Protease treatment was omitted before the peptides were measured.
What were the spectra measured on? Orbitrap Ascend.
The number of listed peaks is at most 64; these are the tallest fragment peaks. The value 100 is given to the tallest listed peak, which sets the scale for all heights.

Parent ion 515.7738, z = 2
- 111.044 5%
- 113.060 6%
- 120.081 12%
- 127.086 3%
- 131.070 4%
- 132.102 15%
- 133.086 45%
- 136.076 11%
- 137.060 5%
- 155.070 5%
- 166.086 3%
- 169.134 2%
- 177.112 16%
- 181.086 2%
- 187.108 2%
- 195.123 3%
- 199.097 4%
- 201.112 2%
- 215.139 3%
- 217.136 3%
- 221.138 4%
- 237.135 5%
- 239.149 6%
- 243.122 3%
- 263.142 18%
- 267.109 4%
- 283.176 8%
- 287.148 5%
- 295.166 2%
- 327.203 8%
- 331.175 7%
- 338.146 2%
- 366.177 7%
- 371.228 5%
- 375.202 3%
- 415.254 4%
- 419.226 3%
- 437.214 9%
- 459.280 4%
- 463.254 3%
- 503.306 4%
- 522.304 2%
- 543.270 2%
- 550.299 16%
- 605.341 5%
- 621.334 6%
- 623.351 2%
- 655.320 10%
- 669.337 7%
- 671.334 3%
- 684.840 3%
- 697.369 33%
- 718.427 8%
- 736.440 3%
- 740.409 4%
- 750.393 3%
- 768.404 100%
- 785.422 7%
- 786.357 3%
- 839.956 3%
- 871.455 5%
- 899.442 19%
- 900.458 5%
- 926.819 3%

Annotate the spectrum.
132.10 y1 +L; 263.14 y2 +M; 237.14 b2 +VH; 366.18 b3 +E; 437.21 b4 +A; 550.30 b5 +I; 697.37 b6 +F; 768.40 b7 +A; 899.44 b8 +M; 750.39 b7-H2O; 522.30 a5; 740.41 a7; 871.46 a8; 267.11 internal HE; 338.15 internal HEA; 120.08 immonium F

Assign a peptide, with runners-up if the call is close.
VHEAIFAML
Confidence: 0.99

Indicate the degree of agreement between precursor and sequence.
From the calculated m/z, 515.7731, an error of +1.3 ppm follows.

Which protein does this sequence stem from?
Peroxisome proliferator-activated receptor delta (PPARD, Q03181), residues 286 to 294.